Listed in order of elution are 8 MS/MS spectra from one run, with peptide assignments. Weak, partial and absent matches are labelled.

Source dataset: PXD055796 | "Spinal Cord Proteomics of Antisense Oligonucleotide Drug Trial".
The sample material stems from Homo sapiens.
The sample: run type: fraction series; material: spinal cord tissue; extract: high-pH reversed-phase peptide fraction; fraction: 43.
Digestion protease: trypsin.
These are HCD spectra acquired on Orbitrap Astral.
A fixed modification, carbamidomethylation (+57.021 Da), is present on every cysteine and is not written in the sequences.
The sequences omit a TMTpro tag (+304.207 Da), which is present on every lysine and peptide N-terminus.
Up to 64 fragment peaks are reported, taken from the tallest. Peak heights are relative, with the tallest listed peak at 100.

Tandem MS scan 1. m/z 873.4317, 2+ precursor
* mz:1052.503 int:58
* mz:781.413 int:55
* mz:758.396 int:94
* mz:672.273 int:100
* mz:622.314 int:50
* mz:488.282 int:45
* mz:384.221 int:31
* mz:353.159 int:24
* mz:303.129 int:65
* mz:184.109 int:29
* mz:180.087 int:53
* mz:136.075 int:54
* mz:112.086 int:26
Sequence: NSTSSQSQTSTASR (possible, 60%); or another sequence or form (possible, 40%)
Observed mass: 1744.849 Da
Assigned peaks:
112.086  immonium R-17
303.129  internal SSQ
488.282  b2-18
622.314  y6
781.413  b5
1052.503  y10

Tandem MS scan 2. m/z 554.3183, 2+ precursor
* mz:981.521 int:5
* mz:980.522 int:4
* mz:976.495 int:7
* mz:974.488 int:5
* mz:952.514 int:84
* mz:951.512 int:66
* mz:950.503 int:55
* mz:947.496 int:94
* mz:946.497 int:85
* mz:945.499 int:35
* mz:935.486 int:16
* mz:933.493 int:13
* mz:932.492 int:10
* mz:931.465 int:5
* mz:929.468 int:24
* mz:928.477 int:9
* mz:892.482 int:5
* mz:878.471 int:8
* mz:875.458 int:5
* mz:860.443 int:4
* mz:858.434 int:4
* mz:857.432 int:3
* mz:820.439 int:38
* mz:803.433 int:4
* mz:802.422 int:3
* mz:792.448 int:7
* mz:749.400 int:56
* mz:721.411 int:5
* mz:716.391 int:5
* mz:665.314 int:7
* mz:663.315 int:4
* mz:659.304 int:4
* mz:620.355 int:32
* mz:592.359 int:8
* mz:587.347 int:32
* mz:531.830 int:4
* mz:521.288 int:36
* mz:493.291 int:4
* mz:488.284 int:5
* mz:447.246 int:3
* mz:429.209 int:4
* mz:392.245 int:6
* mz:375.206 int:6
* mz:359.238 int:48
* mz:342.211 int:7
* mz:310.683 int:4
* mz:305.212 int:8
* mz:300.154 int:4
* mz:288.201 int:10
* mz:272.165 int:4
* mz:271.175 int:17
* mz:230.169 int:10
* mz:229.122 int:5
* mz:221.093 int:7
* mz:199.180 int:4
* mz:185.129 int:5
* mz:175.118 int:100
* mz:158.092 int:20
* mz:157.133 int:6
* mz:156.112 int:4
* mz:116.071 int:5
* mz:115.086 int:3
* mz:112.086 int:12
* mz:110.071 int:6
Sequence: SEVEALR (probable, 90%)
Observed mass: 1106.622 Da
Assigned peaks:
112.086  immonium R-17
158.092  y1-17
175.118  y1
271.175  y2-17
288.201  y2
300.154  internal VEA
305.212  whole tag
342.211  y3-17
359.238  y3
392.245  b1
488.284  y4
493.291  a2
521.288  b2
587.347  y5
592.359  a3
620.355  b3
716.391  y6
749.400  b4
802.422  b5-18
820.439  b5

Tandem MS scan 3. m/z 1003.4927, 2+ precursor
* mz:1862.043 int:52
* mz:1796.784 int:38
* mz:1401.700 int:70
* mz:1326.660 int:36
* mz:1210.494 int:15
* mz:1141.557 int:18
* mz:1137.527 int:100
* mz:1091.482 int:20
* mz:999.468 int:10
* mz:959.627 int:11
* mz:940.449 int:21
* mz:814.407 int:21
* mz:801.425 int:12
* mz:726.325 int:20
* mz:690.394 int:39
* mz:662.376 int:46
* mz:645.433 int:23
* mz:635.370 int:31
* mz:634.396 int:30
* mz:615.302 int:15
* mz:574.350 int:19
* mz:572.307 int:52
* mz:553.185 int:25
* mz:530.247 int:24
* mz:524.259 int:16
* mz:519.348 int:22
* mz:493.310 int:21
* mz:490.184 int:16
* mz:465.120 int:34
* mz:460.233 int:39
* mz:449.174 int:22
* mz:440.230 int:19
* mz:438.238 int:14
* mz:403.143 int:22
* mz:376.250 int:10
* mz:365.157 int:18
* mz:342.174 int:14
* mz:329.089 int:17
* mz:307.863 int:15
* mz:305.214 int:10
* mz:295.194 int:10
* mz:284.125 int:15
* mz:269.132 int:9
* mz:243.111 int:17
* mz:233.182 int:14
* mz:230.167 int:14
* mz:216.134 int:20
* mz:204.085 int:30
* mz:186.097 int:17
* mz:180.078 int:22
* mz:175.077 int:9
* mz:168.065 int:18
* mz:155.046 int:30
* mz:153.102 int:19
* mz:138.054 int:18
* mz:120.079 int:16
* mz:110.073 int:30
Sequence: no confident match
Observed mass: 2004.971 Da

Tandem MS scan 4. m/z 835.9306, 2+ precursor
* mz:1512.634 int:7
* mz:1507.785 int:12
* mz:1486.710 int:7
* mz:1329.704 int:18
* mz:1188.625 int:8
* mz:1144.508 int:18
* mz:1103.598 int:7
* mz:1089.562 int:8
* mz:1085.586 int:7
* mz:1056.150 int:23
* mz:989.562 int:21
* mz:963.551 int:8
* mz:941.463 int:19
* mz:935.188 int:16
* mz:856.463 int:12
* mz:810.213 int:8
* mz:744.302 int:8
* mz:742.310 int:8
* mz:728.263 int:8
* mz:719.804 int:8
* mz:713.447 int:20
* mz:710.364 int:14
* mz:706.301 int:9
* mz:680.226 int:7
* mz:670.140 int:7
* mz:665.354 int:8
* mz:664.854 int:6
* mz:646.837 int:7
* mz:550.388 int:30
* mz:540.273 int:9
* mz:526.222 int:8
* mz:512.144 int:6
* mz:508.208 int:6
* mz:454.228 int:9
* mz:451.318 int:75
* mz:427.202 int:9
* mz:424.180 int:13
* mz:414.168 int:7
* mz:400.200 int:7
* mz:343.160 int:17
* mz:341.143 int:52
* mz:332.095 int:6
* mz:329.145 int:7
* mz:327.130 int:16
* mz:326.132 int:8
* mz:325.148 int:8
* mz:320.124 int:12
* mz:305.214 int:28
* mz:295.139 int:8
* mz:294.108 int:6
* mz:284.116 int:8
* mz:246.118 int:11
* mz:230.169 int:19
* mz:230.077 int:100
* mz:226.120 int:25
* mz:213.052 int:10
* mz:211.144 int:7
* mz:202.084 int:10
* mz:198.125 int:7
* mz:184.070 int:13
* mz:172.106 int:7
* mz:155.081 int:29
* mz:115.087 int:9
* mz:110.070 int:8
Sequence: not identified
Observed mass: 1669.847 Da

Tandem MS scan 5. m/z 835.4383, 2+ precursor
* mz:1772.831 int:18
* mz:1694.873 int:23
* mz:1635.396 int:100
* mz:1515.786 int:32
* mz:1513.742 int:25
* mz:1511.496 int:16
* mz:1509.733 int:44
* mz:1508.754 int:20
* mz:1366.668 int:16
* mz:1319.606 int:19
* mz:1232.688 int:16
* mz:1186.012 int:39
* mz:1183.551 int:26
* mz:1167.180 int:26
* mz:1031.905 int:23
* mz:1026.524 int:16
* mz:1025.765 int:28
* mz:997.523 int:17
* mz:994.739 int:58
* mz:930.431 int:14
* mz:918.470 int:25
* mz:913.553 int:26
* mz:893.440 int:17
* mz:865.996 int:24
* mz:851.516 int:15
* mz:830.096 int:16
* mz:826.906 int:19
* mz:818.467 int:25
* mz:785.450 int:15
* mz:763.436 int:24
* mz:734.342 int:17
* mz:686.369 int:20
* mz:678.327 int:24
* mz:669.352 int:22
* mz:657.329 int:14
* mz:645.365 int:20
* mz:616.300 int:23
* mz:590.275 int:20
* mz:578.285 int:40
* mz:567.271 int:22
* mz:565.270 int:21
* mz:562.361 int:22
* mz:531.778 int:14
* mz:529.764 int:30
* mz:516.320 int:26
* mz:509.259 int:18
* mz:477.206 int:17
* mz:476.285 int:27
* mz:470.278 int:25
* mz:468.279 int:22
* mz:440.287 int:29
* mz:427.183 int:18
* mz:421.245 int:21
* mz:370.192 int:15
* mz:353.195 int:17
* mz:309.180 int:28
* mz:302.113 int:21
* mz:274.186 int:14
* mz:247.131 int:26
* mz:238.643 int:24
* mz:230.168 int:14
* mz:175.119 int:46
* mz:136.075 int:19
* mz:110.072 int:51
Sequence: YNSNLEEEIVR (likely, 70%); or another sequence or form (unlikely, 30%)
Observed mass: 1668.862 Da
Assigned peaks:
136.075  immonium Y
175.119  y1
274.186  y2
440.287  a1
468.279  b1
516.320  y4
645.365  y5
669.352  b3

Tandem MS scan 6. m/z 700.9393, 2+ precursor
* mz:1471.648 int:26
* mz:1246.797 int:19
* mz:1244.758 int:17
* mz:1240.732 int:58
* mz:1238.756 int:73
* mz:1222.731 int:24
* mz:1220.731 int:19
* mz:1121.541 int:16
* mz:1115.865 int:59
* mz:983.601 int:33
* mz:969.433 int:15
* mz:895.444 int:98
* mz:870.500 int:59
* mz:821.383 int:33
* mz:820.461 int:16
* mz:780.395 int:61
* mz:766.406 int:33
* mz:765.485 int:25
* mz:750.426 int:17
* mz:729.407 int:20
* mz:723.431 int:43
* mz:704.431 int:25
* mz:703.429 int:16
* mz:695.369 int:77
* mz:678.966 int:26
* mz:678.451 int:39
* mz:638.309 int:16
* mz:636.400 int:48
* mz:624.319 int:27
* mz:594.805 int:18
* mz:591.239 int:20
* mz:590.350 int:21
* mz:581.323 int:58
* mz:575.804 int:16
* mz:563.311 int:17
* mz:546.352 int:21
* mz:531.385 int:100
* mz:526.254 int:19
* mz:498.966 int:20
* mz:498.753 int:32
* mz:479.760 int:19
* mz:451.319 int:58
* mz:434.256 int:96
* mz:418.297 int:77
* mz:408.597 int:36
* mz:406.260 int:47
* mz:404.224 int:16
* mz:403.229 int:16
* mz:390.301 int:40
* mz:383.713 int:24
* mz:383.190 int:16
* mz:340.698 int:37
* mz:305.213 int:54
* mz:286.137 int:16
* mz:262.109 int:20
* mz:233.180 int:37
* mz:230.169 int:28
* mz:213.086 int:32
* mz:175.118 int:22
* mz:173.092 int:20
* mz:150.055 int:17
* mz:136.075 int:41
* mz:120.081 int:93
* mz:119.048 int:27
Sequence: LIFSNAK (possible, 60%); or another sequence or form (possible, 40%)
Observed mass: 1399.864 Da
Assigned peaks:
120.081  immonium F
305.213  whole tag
390.301  a1
418.297  b1
451.319  y1
531.385  b2
636.400  y3
678.451  b3
723.431  y4
765.485  b4
870.500  y5

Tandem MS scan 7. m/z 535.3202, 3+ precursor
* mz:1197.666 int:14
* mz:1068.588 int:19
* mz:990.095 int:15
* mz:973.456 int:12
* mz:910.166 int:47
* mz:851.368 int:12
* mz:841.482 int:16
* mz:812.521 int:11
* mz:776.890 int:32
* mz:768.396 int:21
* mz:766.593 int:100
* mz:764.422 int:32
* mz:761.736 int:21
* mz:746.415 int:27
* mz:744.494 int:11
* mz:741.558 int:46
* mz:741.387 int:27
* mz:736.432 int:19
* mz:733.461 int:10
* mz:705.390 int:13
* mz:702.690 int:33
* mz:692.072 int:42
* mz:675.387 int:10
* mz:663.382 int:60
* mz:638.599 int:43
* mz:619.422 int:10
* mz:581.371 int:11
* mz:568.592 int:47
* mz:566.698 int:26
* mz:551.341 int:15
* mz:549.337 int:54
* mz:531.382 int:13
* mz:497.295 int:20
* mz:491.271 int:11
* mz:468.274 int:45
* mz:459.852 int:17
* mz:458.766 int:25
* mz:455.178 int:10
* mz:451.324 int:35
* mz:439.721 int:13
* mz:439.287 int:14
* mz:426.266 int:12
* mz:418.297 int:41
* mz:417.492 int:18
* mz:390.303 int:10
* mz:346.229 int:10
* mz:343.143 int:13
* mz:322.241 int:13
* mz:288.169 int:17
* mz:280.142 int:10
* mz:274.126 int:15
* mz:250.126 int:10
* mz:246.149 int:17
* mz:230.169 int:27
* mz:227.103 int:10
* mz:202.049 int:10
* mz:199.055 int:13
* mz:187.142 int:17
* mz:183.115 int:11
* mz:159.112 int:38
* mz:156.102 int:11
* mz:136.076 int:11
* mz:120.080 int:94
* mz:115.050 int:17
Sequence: not identified
Observed mass: 1602.939 Da

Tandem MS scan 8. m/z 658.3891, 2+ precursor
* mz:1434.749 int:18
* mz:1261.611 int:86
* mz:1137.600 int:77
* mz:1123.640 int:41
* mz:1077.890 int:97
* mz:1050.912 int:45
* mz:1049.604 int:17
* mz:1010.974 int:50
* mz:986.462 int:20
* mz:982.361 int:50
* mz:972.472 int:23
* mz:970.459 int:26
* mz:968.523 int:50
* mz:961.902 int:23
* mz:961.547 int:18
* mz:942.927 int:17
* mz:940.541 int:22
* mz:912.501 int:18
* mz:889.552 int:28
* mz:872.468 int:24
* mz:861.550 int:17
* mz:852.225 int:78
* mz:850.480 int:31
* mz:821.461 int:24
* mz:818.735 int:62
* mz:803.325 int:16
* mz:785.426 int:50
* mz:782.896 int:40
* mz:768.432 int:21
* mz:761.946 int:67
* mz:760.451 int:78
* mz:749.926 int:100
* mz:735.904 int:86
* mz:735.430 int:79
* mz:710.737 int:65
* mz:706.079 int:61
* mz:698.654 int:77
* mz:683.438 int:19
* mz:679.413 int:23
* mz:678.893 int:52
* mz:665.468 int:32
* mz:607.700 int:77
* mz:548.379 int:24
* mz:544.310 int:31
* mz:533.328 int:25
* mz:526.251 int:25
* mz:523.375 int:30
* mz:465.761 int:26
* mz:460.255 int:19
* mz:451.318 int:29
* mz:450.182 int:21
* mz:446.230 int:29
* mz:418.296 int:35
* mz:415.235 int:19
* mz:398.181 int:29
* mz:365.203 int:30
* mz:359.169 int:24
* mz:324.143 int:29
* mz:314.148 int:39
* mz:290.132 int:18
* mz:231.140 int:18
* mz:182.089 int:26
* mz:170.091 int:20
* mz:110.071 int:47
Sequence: no reliable match
Observed mass: 1314.764 Da